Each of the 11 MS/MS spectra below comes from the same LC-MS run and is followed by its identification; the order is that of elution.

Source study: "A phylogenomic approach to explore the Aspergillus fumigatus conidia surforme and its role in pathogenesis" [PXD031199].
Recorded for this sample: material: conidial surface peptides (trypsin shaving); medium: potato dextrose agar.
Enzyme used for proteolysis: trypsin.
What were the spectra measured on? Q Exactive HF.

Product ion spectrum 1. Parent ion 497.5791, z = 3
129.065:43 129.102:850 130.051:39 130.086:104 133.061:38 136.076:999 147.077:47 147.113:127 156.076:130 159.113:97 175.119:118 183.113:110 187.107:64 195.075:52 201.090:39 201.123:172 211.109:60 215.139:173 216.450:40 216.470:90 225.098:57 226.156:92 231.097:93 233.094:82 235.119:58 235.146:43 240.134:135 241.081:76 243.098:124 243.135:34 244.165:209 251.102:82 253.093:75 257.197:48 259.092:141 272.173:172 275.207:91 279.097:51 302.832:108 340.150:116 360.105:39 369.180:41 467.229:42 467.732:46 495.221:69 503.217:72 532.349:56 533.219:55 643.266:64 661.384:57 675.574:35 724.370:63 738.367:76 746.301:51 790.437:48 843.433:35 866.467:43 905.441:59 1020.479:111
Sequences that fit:
1. IEEVDDEEEKKK (prob. 90%)
PTMs: none | Elemental formula: C62H103N15O27 | Precursor error: +0.5 ppm | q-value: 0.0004
Peak identities: [(147.113, "y1"), (275.207, "y2"), (532.349, "y4"), (661.384, "y5"), (790.437, "y6"), (905.441, "y7"), (1020.479, "y8"), (243.135, "b2"), (129.102, "y1-H2O"), (130.086, "y1-NH3"), (257.197, "y2-H2O"), (215.139, "a2")]

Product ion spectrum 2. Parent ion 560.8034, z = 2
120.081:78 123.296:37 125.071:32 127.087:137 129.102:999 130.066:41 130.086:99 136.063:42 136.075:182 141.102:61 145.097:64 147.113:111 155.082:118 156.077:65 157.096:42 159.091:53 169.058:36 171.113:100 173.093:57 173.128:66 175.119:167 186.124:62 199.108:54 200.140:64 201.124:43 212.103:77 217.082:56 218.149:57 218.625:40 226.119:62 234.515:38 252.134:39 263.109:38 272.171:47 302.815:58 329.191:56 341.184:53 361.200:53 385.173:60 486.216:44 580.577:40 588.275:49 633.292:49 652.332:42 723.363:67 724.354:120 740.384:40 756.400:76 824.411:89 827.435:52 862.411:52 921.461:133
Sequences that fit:
1. KAPTADTFAAK (prob. 99%)
PTMs: none | Elemental formula: C50H81N13O16 | Precursor error: -0.2 ppm | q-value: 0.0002
Peak identities: [(147.113, "y1"), (218.149, "y2"), (652.332, "y6"), (723.363, "y7"), (824.411, "y8"), (921.461, "y9"), (200.140, "b2"), (129.102, "y1-H2O"), (130.086, "y1-NH3"), (201.124, "y2-NH3"), (120.081, "imm(F)")]

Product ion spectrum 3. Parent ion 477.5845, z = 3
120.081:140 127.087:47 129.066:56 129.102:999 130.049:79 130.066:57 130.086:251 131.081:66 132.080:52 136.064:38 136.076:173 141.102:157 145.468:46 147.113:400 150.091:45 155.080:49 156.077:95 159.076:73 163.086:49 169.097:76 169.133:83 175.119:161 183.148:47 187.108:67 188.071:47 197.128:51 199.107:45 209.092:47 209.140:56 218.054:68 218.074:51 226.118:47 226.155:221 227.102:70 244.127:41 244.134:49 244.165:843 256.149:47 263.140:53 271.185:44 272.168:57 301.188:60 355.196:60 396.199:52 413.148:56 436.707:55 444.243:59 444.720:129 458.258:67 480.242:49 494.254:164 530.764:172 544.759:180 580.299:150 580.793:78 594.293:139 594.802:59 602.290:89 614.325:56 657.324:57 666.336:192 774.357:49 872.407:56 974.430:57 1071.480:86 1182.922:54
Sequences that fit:
1. VPAERYRDAEPK (prob. 99%)
PTMs: none | Elemental formula: C62H99N19O20 | Precursor error: +0.2 ppm | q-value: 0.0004
Peak identities: [(147.113, "y1"), (244.165, "y2"), (187.108, "y3 2+"), (444.243, "y4"), (666.336, "y11 2+"), (197.128, "b2"), (494.254, "b8 2+"), (594.293, "b10 2+"), (129.102, "y1-H2O"), (130.086, "y1-NH3"), (226.155, "y2-H2O"), (355.196, "y3-H2O"), (169.133, "a2"), (136.076, "imm(Y)")]

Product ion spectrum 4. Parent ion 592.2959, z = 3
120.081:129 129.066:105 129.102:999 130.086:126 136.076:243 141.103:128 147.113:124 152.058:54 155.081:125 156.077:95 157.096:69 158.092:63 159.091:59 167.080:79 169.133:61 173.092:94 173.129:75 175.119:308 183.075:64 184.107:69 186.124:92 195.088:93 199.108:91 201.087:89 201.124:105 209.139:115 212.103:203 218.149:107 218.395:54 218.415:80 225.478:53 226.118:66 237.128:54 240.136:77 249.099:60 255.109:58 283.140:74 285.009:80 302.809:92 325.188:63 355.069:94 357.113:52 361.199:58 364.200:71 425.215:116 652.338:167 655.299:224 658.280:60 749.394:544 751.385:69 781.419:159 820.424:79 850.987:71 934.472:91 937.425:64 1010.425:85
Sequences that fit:
1. EATKQDPANAPNIYSR (prob. 90%)
PTMs: none | Elemental formula: C75H119N23O27 | Precursor error: +0.7 ppm | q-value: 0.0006
Peak identities: [(175.119, "y1"), (425.215, "y3"), (652.338, "y5"), (749.394, "y6"), (820.424, "y7"), (934.472, "y8"), (201.087, "b2"), (158.092, "y1-NH3"), (183.075, "b2-H2O"), (655.299, "b6-H2O"), (173.092, "a2"), (283.140, "int. PAN"), (325.188, "int. PNI"), (136.076, "imm(Y)")]

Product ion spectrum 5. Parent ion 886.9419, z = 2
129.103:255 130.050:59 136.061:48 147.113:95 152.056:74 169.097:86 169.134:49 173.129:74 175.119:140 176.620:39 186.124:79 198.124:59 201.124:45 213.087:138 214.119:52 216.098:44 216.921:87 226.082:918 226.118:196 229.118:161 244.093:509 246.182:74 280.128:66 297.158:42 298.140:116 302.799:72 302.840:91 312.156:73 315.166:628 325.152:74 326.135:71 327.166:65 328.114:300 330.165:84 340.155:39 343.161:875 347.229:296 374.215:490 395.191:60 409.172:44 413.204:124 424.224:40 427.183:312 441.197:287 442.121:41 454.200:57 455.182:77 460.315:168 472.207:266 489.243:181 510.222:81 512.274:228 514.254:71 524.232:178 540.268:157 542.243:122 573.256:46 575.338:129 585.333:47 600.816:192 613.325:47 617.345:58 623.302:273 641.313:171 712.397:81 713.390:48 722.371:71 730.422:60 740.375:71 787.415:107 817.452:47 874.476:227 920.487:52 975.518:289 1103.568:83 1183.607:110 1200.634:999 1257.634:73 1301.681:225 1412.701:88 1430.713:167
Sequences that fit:
1. [Acetyl]-SNVETPQTGSLKDQAR (prob. 99%)
PTMs: acetylation on the N-terminus | Elemental formula: C72H121N23O29 | Precursor error: -0.5 ppm | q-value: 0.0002
Peak identities: [(175.119, "y1"), (374.215, "y3"), (489.243, "y4"), (617.345, "y5"), (730.422, "y6"), (817.452, "y7"), (874.476, "y8"), (975.518, "y9"), (1200.634, "y11"), (600.816, "y11 2+"), (1301.681, "y12"), (1430.713, "y13"), (130.050, "b1"), (244.093, "b2"), (343.161, "b3"), (472.207, "b4"), (573.256, "b5"), (713.390, "y6-NH3"), (1183.607, "y11-NH3"), (1412.701, "y13-H2O"), (226.082, "b2-H2O"), (325.152, "b3-H2O"), (326.135, "b3-NH3"), (454.200, "b4-H2O"), (455.182, "b4-NH3"), (216.098, "a2"), (315.166, "a3"), (173.129, "int. SL-CO"), (186.124, "int. NV-CO"), (198.124, "int. PQ-CO"), (201.124, "int. SL"), (214.119, "int. NV"), (226.118, "int. PQ"), (229.118, "int. VE"), (312.156, "int. VET-H2O"), (327.166, "int. TPQ"), (330.165, "int. VET")]

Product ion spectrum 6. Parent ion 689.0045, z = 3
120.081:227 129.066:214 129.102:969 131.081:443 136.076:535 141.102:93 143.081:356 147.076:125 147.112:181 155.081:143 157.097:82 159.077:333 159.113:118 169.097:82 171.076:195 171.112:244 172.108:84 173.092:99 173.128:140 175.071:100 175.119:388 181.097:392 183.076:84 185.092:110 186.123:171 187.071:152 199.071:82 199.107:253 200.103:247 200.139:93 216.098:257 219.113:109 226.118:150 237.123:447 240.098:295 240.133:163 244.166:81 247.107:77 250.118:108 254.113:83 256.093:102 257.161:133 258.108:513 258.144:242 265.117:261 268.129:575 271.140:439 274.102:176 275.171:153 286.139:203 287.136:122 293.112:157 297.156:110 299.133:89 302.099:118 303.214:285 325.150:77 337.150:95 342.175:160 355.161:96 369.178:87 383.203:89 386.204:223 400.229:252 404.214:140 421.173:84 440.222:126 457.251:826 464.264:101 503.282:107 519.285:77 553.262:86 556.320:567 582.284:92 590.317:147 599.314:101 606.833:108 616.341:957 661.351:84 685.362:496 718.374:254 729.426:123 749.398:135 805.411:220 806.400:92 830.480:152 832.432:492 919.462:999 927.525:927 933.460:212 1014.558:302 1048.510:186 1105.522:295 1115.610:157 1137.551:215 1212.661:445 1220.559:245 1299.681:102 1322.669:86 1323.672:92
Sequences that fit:
1. SSTYEPTSPTSPTLPSEKR (prob. 99%)
PTMs: none | Elemental formula: C88H141N23O34 | Precursor error: -4.6 ppm | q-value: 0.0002
Peak identities: [(175.119, "y1"), (303.214, "y2"), (519.285, "y4"), (616.341, "y5"), (729.426, "y6"), (830.480, "y7"), (927.525, "y8"), (464.264, "y8 2+"), (1014.558, "y9"), (1115.610, "y10"), (1212.661, "y11"), (606.833, "y11 2+"), (1299.681, "y12"), (749.398, "y14 2+"), (175.071, "b2"), (599.314, "y5-NH3"), (805.411, "y15-NH3 2+"), (258.108, "b3-H2O"), (421.173, "b4-H2O"), (147.076, "a2"), (268.129, "int. PTS-H2O"), (286.139, "int. PTS"), (136.076, "imm(Y)")]
Likely also present: AAQAATNIGKGFGASGASVEQK [z=3] - b2 143.081, y1 147.112, b3 271.140, y2 275.171, b4 342.175, y3 404.214, y4 503.282, y5 590.317, y6 661.351, y7 718.374, y10 933.460, y12 1137.551, y14 1322.669

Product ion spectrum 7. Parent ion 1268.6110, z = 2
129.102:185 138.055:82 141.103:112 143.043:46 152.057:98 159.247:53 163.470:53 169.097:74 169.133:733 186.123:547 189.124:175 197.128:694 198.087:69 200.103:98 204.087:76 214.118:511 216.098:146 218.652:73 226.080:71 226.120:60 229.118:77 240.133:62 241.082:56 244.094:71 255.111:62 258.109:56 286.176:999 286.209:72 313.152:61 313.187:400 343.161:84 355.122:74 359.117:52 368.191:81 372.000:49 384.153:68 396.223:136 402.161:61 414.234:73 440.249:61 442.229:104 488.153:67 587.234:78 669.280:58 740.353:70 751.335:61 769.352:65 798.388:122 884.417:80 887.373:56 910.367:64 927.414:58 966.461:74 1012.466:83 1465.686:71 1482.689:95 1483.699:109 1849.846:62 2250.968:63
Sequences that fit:
1. NVVENEDSGPVVKDPAAQEGSQPVA (prob. 90%)
PTMs: none | Elemental formula: C106H170N30O42 | Precursor error: -0.6 ppm | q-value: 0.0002
Peak identities: [(189.124, "y2"), (286.176, "y3"), (414.234, "y4"), (214.118, "b2"), (313.187, "b3"), (442.229, "b4"), (887.373, "b8"), (396.223, "y4-H2O"), (1465.686, "b14-NH3"), (186.123, "a2"), (240.133, "int. PAA"), (313.152, "int. SQP"), (343.161, "int. VEN"), (359.117, "int. NED"), (368.191, "int. PAAQ"), (402.161, "int. QEGS"), (440.249, "int. VKDP")]

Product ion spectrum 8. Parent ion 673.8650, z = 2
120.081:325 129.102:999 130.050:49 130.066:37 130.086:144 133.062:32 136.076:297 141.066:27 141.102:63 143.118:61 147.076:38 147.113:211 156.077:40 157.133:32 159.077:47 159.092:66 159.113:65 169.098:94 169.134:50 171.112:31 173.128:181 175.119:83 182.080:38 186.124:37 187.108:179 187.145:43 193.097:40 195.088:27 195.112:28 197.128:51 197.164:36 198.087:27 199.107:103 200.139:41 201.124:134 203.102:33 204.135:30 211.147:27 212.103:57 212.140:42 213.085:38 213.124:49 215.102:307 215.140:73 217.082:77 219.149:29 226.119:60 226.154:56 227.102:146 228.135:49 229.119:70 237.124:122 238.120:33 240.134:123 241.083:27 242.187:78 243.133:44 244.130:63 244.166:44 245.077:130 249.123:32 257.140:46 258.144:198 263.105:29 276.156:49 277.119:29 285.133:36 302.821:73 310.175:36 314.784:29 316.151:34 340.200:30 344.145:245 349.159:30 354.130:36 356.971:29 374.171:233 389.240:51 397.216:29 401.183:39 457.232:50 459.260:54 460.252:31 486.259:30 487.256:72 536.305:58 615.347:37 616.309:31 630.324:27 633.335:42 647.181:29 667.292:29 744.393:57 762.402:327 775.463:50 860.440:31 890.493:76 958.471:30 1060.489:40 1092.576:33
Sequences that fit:
1. VDELKPEFIEK (prob. 99%)
PTMs: none | Elemental formula: C62H99N13O20 | Precursor error: +1.9 ppm | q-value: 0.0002
Peak identities: [(147.113, "y1"), (276.156, "y2"), (389.240, "y3"), (536.305, "y4"), (762.402, "y6"), (890.493, "y7"), (215.102, "b2"), (344.145, "b3"), (457.232, "b4"), (958.471, "b8"), (129.102, "y1-H2O"), (130.086, "y1-NH3"), (258.144, "y2-H2O"), (744.393, "y6-H2O"), (397.216, "b7-H2O 2+"), (187.108, "a2"), (316.151, "a3"), (374.171, "int. PEF"), (486.259, "int. DELK"), (487.256, "int. PEFI"), (120.081, "imm(F)")]

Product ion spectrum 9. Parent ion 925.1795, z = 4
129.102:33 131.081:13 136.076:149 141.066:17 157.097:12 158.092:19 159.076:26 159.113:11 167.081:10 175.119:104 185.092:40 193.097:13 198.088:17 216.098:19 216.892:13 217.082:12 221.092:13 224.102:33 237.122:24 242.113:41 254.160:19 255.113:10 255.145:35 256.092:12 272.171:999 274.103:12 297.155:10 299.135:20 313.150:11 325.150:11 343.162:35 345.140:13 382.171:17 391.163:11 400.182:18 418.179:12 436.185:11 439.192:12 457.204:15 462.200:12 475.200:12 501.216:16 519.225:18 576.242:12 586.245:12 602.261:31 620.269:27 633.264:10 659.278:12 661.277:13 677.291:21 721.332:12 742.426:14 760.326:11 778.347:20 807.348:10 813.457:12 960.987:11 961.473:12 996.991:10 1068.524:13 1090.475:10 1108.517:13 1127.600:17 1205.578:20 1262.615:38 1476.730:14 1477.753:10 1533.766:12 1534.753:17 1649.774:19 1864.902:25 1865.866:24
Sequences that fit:
1. GTTTGGYGTGTTAGDTYGSASSNVGPHDSNIANKLDPR (prob. 90%)
PTMs: none | Elemental formula: C152H237N47O61 | Precursor error: +0.0 ppm | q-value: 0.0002
Peak identities: [(175.119, "y1"), (272.171, "y2"), (742.426, "y6"), (813.457, "y7"), (1127.600, "y10"), (1476.730, "y13"), (1533.766, "y14"), (960.987, "y18 2+"), (1068.524, "y21 2+"), (159.076, "b2"), (158.092, "y1-NH3"), (254.160, "y2-H2O"), (255.145, "y2-NH3"), (141.066, "b2-H2O"), (242.113, "b3-H2O"), (343.162, "b4-H2O"), (400.182, "b5-H2O"), (457.204, "b6-H2O"), (620.269, "b7-H2O"), (677.291, "b8-H2O"), (778.347, "b9-H2O"), (131.081, "a2"), (129.102, "int. VG-CO"), (157.097, "int. VG"), (193.097, "int. GY-CO"), (198.088, "int. TGG-H2O"), (216.098, "int. TGG"), (217.082, "int. DT"), (221.092, "int. GY"), (256.092, "int. GDT-H2O"), (274.103, "int. GDT"), (345.140, "int. TAGD"), (136.076, "imm(Y)")]

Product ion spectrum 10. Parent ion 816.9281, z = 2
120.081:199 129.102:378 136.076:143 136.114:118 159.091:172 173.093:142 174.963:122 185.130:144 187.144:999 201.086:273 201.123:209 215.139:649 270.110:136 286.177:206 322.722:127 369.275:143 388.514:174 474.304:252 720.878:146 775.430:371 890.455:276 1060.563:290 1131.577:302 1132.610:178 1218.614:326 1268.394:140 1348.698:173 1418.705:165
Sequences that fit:
1. TLAESAGLDATEVLSR (prob. 90%)
PTMs: none | Elemental formula: C68H117N19O27 | Precursor error: +3.1 ppm | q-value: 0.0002
Peak identities: [(474.304, "y4"), (775.430, "y7"), (890.455, "y8"), (1060.563, "y10"), (1418.705, "y14"), (215.139, "b2"), (286.177, "b3"), (187.144, "a2"), (173.093, "int. AT"), (185.130, "int. LA"), (201.086, "int. AE"), (201.123, "int. LS")]

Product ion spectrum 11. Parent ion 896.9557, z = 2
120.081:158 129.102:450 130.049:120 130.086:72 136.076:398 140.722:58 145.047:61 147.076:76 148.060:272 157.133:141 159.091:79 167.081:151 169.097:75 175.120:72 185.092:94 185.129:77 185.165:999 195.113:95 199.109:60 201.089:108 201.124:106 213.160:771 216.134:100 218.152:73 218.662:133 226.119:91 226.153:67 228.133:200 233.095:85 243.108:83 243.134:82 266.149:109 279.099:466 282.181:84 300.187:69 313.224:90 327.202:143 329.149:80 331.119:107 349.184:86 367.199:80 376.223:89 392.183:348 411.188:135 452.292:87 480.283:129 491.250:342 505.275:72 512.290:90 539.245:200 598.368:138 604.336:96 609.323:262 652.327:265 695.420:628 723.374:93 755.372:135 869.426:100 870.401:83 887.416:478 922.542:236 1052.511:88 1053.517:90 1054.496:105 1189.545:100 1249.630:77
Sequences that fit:
1. VLYDISSKPPATIEME (prob. 90%)
PTMs: none | Elemental formula: C80H129N17O27S | Precursor error: +0.2 ppm | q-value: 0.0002
Peak identities: [(148.060, "y1"), (279.099, "y2"), (887.416, "y8"), (213.160, "b2"), (376.223, "b3"), (491.250, "b4"), (604.336, "b5"), (130.049, "y1-H2O"), (185.165, "a2"), (266.149, "int. PPA"), (367.199, "int. PPAT"), (392.183, "int. LYD"), (480.283, "int. PPATI"), (609.323, "int. PPATIE"), (136.076, "imm(Y)")]